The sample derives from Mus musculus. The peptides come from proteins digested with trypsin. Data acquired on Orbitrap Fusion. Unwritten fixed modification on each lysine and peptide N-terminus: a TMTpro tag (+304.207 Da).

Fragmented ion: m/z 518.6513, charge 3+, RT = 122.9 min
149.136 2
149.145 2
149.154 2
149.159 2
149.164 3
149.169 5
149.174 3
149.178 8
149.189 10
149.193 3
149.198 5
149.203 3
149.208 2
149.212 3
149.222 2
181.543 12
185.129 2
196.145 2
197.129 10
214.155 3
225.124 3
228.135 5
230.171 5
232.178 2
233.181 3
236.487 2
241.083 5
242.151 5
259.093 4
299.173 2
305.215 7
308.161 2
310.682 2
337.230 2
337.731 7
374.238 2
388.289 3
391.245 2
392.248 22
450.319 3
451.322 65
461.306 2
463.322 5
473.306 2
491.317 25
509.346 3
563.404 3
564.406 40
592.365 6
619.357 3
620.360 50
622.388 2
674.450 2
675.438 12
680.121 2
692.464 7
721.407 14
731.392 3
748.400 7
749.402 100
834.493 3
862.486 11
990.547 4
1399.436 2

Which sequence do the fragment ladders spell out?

The precursor, m/z 518.6513 with charge state 3+, has neutral mass 1552.932 Da.

y series, C-terminal end first, starting from the mass of water plus a proton (19.018):
y1 451.322: +432.304 = K(+304.21)
y2 564.406: +113.084 = L/I
y3 692.464: +128.058 = Q
Delta mass, final y ion to intact peptide (MH+): 861.48 = a gap of unknown composition

b ladder as read from the N-terminus, with a proton (1.007) as the base:
b1 392.248: +391.241 = S with the terminal +304.21
b2 491.317: +99.069 = V
b3 620.360: +129.043 = E
b4 749.402: +129.042 = E
b5 862.486: +113.084 = L/I
b6 990.547: +128.061 = Q
Subtracting water and the last b ion from MH+: 545.38 = maybe K(+304.21) + L/I; order not shown

Answer: the peptide is SVEELQLK, with calculated mass 1552.932 Da. Note that the steps do not separate L from I.

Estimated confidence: 0.99
Peaks accounted for:
* 451.322 = y1
* 564.406 = y2
* 692.464 = y3
* 392.248 = b1
* 491.317 = b2
* 620.360 = b3
* 749.402 = b4
* 862.486 = b5
* 990.547 = b6
* 674.450 = y3-H2O
* 675.438 = y3-NH3
* 473.306 = b2-H2O
* 731.392 = b4-H2O
* 463.322 = a2
* 592.365 = a3
* 721.407 = a4
* 834.493 = a5
* 214.155 = LQ-CO internal
* 241.083 = EE-H2O internal
* 242.151 = LQ internal
* 259.093 = EE internal
* 305.215 = cleaved tag